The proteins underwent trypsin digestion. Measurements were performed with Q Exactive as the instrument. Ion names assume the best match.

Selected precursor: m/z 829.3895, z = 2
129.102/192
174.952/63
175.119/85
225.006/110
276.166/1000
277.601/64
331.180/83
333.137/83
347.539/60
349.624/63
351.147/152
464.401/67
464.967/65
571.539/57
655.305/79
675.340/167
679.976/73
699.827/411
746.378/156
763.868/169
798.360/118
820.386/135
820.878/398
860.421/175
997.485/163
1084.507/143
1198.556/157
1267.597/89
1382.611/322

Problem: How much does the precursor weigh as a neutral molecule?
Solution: Mass (neutral) 1656.764 Da, computed as (m/z − 1.00728) × 2.

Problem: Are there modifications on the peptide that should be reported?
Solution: The answer is no.

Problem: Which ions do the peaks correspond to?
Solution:
y1 +R: 175.119
y2 +T: 276.166
y6: 675.340
y7 +A: 746.378
y8 +N: 860.421
y9 +H: 997.485
y10 +S: 1084.507
y11 +N: 1198.556
y13^2 +AE: 699.827
y14^2 +K: 763.868
b3 +MKA: 331.180
b7: 798.360
b12: 1267.597
b13 +D: 1382.611
y12-18^2: 655.305
precursor-18^2: 820.386
precursor-17^2: 820.878

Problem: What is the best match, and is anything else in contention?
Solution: {"MKAENSHNAGQVDTR": "99%"}

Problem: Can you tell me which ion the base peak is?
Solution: Assignment for m/z 276.166: y2, i.e. the last 2 residues (TR), charge 1+.

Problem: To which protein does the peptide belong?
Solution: Ankyrin repeat and KH domain-containing protein 1 (ANKHD1, Q8IWZ3, Homo sapiens), residues 193 to 207.

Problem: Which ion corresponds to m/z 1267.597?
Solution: The ion b12 accounts for m/z 1267.597: the first 12 residues (MKAENSHNAGQV), charge 1+.